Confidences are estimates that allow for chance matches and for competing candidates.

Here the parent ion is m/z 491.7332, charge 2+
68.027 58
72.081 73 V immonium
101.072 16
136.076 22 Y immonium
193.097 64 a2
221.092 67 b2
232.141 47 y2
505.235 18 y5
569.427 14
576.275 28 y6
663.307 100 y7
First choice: GYVSASADGR
Certainty: firm, 99%
Lower-ranked matches: none
Calculated mass: 981.4516 Da; Bond coverage: 5 of 9; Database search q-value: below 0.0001; Protein: Pherophorin domain-containing protein (CHLRE_02g077550v5, A8IA98); Protein's organism: Chlamydomonas reinhardtii; Precursor neutral mass: 981.452 Da; Residues whose order the peaks leave open: G1-Y2, S6-D8, G9-R10

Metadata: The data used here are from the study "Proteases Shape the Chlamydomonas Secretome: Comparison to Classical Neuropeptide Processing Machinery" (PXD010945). The sample derives from Chlamydomonas reinhardtii. Proteolysis was carried out with trypsin. The instrument used was Orbitrap Fusion.